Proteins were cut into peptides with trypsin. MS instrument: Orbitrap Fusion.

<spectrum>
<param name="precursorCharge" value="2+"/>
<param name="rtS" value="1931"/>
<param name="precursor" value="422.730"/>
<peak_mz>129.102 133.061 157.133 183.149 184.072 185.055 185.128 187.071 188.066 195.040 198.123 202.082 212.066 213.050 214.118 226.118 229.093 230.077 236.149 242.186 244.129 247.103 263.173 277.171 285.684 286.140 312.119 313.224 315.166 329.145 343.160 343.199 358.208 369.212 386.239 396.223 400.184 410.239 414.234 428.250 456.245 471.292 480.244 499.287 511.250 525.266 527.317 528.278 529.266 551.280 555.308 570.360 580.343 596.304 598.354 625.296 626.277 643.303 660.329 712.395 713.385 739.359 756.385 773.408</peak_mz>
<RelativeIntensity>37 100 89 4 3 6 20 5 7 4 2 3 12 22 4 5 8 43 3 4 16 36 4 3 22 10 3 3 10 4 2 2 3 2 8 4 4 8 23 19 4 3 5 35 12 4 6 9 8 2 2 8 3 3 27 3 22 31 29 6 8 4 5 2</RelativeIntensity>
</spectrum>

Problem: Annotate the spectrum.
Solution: 133.06 -> y1 | 157.13 -> a2 | 185.13 -> b2 | 187.07 -> internal DA | 214.12 -> internal VN | 229.09 -> y2-H2O | 230.08 -> y2-NH3 | 242.19 -> internal LK | 244.13 -> internal KD | 247.10 -> y2 | 286.14 -> internal DAV | 313.22 -> b3 | 315.17 -> internal KDA | 329.15 -> y3-NH3 | 400.18 -> y4-NH3 | 410.24 -> b4-H2O | 414.23 -> internal KDAV | 428.25 -> b4 | 471.29 -> a5 | 499.29 -> b5 | 570.36 -> a6 | 580.34 -> b6-H2O | 598.35 -> b6 | 643.30 -> y6-NH3 | 660.33 -> y6 | 712.40 -> b7 | 756.39 -> y7-NH3 | 773.41 -> y7

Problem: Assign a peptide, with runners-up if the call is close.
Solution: ALKDAVNN - very high

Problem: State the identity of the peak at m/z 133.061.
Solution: The signal at m/z 133.061 corresponds to y1, namely the last residue (N), charge 1+.

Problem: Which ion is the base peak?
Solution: Peak at m/z 133.061, assigned y1: the last residue (N), charge 1+.

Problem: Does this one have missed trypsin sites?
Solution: 1 (after K3).

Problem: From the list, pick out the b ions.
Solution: b2, b3, b4, b5, b6 and b7.